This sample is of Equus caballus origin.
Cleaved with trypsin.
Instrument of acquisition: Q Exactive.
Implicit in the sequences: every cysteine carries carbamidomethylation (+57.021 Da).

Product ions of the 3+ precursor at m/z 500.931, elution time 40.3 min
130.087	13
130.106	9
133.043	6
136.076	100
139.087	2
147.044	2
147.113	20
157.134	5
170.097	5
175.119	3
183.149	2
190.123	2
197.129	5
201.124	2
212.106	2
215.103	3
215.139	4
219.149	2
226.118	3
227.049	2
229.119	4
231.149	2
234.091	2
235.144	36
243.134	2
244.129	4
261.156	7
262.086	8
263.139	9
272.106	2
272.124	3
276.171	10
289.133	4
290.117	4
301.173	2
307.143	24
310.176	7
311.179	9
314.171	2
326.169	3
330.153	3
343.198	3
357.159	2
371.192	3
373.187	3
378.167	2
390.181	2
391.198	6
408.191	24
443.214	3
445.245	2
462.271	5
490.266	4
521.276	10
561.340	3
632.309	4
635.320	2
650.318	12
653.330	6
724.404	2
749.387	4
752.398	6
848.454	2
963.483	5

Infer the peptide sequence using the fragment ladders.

Neutral mass 1499.771 Da (precursor m/z 500.931, 3+).

With water plus a proton (19.018) as the starting point, the y ladder from the C-terminus reads:
y1 147.113: +128.095 = K
y2 307.143: +160.030 = C(+57.02)
y3 408.191: +101.048 = T
y4 521.276: +113.085 = L/I
y5 650.318: +129.042 = E
y6 749.387: +99.069 = V
y7 848.454: +99.067 = V
y8 963.483: +115.029 = D
What is left from the last y ion to MH+: 537.30 = residues not identified by this step

The b series goes from the N-terminus, and its starting value is a proton (1.007):
b2 263.139: +262.132 = a gap that fits V + Y (order open)
b 653.330: +390.191 = residues not identified by this step
b 752.398: +99.068 = V

The complement of y 963.483 lies 275.16 from b 263.139: a gap that fits F + K (order open)

These steps get as far as [262.132 Da][275.16 Da]DVVELTCK, leaving the gaps open. Each L may be isoleucine.

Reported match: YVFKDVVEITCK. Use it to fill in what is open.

Gap 262.132 -> YV (262.132)
Gap 275.16 -> FK (275.163)
Calculated mass 1499.769 Da; observed 1499.771 Da.

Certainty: confident
Explained peaks:
136.076: immonium Y
235.144: a2
408.191: y3
307.143: y2
147.113: y1
130.087: y1-NH3
650.318: y5
521.276: y4
276.171: int. FK
263.139: b2
262.086: int. TC
391.198: int. FKD
653.330: b5
133.043: immonium C(cam)
752.398: b6
197.129: int. IT-H2O
963.483: y8
749.387: y6
632.309: y5-H2O
490.266: int. VFKD
215.139: int. IT
289.133: y2-H2O
290.117: y2-NH3
244.129: int. KD
229.119: int. VE
343.198: int. KDV
215.103: int. DV
443.214: int. DVVE
724.404: a6
201.124: int. VE-CO
314.171: int. DVV
848.454: y7
243.134: int. EI
390.181: y3-H2O
234.091: int. TC-CO
635.320: b5-H2O